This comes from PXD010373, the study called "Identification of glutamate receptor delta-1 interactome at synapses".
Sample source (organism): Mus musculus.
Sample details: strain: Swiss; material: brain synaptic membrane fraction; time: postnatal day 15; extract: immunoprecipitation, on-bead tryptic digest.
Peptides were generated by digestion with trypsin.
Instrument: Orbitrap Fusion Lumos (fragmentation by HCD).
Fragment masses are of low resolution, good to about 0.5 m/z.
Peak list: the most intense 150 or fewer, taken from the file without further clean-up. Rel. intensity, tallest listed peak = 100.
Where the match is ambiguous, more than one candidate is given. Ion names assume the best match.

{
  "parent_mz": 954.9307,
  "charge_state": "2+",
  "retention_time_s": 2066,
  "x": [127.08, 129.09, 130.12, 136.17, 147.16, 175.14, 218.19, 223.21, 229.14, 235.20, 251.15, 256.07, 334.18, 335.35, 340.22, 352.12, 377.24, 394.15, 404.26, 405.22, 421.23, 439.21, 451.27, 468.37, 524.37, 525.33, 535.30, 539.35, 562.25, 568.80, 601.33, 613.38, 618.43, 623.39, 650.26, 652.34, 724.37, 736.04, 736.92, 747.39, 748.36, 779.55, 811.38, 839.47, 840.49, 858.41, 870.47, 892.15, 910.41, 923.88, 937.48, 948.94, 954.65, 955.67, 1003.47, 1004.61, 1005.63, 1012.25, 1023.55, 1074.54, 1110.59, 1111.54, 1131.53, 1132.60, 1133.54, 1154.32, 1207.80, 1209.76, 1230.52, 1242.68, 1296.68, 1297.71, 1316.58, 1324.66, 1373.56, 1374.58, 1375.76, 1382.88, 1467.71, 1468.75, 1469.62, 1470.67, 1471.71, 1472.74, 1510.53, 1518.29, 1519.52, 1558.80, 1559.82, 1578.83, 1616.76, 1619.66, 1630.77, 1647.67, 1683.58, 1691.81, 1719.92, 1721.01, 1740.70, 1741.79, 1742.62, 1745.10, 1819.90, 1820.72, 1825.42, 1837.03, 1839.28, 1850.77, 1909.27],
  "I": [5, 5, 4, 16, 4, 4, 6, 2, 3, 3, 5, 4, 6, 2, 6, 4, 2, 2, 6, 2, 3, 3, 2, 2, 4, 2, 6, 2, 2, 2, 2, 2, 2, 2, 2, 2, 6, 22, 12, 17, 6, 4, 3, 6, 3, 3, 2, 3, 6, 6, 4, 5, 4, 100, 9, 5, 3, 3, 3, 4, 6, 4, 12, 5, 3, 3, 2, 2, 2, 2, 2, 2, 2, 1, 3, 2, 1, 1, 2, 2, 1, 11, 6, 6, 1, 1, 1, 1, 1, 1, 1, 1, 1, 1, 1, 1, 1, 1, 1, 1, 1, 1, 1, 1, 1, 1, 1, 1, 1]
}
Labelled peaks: 147.16 [y1 +K] | 218.19 [y2 +A] | 404.26 [y3 +W] | 535.30 [y4 +M] | 747.39 [y6 +PD] | 1003.47 [y9 +GAQ] | 1074.54 [y10 +A] | 1131.53 [y11 +G] | 1316.58 [y13 +GQ] | 1373.56 [y14 +G] | 1470.67 [y15 +P] | 736.04 [y15^2] | 779.55 [y16^2 +S] | 352.12 [b3 +TSY] | 439.21 [b4 +S] | 1691.81 [b17] | 129.09 [y1-H2O] | 858.41 [y7-NH3] | 334.18 [b3-H2O] | 421.23 [b4-H2O] | 136.17 [Y immonium] | 405.22 [y3 isotope] | 748.36 [y6 isotope] | 1004.61 [y9 isotope] | 1132.60 [y11 isotope] | 1471.71 [y15 isotope]
Top candidate: TSYSPGGQGAGAQPDMWAK - near certain
Precursor error: -0.2 ppm | Share of listed intensity explained: 37% | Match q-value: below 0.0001 | From protein: Prickle-like protein 2 (Prickle2, Q80Y24) | Species: Mus musculus | Neutral mass: 1907.847 Da | Stretches of unproven order: T1-Y3, G7-Q8, G11-Q13, P14-D15